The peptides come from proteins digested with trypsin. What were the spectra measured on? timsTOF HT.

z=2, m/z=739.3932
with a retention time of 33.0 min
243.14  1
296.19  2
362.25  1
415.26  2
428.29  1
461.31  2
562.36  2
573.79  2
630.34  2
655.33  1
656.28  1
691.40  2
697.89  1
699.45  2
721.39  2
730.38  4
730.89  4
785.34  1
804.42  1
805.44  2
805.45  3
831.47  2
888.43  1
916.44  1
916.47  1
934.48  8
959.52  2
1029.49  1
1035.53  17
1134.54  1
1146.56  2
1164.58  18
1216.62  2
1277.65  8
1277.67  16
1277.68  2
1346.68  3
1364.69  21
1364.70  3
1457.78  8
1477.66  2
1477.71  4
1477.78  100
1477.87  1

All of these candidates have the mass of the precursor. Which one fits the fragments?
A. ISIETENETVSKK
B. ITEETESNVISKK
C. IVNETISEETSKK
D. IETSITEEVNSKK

Choice A (ISIETENETVSKK). Matched b and y ions by option: 10 for A, 1 for B, 2 for C and 3 for D.

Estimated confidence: high
Explained peaks: 243.14 -> int(IE); 296.19 -> b3-H2O; 461.31 -> y4; 562.36 -> y5; 573.79 -> y10-H2O^2; 630.34 -> y11-H2O^2; 655.33 -> b6-H2O; 691.40 -> y6; 730.38 -> precursor-H2O^2; 730.89 -> precursor-NH3^2; 805.45 -> y7; 916.44 -> b8; 916.47 -> y8-H2O; 934.48 -> y8; 1035.53 -> y9; 1146.56 -> y10-H2O; 1164.58 -> y10; 1277.67 -> y11; 1346.68 -> y12-H2O; 1364.69 -> y12; 1477.78 -> precursor